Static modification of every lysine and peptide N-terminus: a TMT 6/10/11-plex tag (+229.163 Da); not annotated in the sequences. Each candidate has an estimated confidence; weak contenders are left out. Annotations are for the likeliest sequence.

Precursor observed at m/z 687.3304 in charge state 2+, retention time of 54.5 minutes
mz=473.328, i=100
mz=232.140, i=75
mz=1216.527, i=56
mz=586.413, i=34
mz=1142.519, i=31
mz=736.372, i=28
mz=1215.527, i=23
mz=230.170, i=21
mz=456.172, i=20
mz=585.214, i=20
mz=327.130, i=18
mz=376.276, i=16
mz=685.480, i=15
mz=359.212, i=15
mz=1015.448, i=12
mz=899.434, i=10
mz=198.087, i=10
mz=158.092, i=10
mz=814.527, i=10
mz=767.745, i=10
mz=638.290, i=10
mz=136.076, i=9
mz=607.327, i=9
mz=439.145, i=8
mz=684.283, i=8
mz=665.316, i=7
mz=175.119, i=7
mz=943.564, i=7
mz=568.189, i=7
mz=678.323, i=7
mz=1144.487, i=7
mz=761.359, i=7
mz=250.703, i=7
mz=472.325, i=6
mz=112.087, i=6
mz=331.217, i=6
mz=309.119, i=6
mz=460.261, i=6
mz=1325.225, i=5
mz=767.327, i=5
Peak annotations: {"y1 +R": 175.12, "y2 +G": 232.14, "y5 +YQD": 638.29, "y6 +E": 767.33, "y8 +TF": 1015.45, "b1 +E": 359.21, "b2 +T": 460.26, "b3 +F": 607.33, "b4 +E": 736.37, "b5 +Y": 899.43, "b7 +QD": 1142.52, "y1-NH3": 158.09, "a1": 331.22, "precursor-H2O++": 678.32, "imm(R-NH3)": 112.09, "imm(Y)": 136.08, "cleaved tag": 230.17}
Top hit: ETFEYQDGR
Reliability: 0.99
Mods: only the fixed ones
Molecular formula: C57[13C]4H89N14[15N]O21
Calculated monoisotopic mass: 1372.6462 Da
Bonds covered: 7 of 8
From protein: Ribonuclease J (rnj, A0A853J2T1)
Position in protein: 214-222
Observed mass: 1372.646 Da

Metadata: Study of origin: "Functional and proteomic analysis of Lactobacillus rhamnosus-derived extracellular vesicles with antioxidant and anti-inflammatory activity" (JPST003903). The sample derives from Lacticaseibacillus rhamnosus. The protease here was trypsin. The experiment used HCD for fragmentation.